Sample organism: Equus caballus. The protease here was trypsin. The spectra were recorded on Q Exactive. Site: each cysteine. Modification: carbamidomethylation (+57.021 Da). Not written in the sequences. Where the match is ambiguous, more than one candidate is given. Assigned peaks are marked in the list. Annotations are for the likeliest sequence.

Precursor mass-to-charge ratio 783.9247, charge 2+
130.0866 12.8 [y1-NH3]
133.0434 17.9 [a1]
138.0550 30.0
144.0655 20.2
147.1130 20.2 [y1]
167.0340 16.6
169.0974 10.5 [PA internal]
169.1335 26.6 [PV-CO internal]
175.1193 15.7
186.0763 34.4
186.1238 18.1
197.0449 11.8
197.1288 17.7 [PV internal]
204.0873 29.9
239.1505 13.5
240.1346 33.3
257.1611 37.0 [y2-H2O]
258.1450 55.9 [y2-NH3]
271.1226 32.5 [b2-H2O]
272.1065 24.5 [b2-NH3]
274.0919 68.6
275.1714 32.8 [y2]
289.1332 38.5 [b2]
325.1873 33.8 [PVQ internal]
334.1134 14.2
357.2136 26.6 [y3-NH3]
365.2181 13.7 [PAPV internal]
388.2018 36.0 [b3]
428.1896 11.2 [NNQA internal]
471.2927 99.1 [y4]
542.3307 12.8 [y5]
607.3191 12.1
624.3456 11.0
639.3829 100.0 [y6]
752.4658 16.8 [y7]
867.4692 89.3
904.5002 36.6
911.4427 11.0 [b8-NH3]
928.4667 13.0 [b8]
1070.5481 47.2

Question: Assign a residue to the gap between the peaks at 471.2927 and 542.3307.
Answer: The match is alanine (A): gap 71.0380, residue mass 71.0371.

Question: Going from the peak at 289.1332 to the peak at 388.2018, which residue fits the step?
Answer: Peak-to-peak difference 99.0686; matches valine (V), residue mass 99.0684.

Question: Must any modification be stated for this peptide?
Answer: No, nothing to report.

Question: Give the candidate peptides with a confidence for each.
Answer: CKVNNQALPAPVQK
Confidence in the match: very high

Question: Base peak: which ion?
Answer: The signal at m/z 639.3829 corresponds to y6, namely the last 6 residues (PAPVQK), charge 1+.